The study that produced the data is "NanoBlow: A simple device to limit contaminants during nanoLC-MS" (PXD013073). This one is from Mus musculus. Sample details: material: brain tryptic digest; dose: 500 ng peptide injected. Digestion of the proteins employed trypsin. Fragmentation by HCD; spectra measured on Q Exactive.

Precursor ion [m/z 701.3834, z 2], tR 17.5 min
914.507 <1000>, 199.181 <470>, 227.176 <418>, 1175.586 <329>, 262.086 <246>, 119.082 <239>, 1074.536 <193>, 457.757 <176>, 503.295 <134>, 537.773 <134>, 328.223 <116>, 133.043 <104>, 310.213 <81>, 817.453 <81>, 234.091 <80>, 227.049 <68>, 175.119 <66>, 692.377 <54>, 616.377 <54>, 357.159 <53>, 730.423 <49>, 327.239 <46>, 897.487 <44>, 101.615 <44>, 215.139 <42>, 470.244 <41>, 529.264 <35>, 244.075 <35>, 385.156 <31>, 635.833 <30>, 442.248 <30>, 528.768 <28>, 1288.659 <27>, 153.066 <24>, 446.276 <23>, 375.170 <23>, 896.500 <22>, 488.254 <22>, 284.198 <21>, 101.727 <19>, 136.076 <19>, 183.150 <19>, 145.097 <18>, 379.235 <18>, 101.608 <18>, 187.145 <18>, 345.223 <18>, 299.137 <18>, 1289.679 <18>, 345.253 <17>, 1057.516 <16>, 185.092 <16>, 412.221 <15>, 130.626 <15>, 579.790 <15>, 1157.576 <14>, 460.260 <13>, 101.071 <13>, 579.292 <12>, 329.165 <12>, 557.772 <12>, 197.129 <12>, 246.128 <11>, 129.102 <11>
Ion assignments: 175.119 -> y1 +R; 345.223 -> y3 +GL; 446.276 -> y4 +T; 503.295 -> y5 +G; 616.377 -> y6 +L; 730.423 -> y7 +N; 817.453 -> y8 +S; 914.507 -> y9 +P; 457.757 -> y9++; 1074.536 -> y10 +C[Carbamidomethyl]; 537.773 -> y10++; 1175.586 -> y11 +T; 1288.659 -> y12 +L; 227.176 -> b2 +IL; 328.223 -> b3 +T; 488.254 -> b4 +C[Carbamidomethyl]; 896.500 -> y9-H2O; 897.487 -> y9-NH3; 528.768 -> y10-H2O++; 529.264 -> y10-NH3++; 1157.576 -> y11-H2O; 579.292 -> y11-H2O++; 635.833 -> y12-H2O++; 310.213 -> b3-H2O; 470.244 -> b4-H2O; 199.181 -> a2; 460.260 -> a4; 692.377 -> precursor-H2O++; 185.092 -> internal PS; 187.145 -> internal LT-CO; 197.129 -> internal LT-H2O; 215.139 -> internal LT; 234.091 -> internal TC[Carbamidomethyl]-CO; 244.075 -> internal TC[Carbamidomethyl]-H2O; 262.086 -> internal TC[Carbamidomethyl]; 299.137 -> internal PSN; 357.159 -> internal LTC[Carbamidomethyl]-H2O; 375.170 -> internal LTC[Carbamidomethyl]; 412.221 -> internal PSNL; 133.043 -> imm. C(cam); 579.790 -> y11-H2O++ iso1
Peptide call: ILTC[Carbamidomethyl]PSNLGTGLR
Estimated probability: 99%
Next best: none
Molecular formula: C59H104N18O19S
Precursor mass error: +5.5 ppm
Explained intensity: 85%
Backbone bonds with an ion: 11 of 12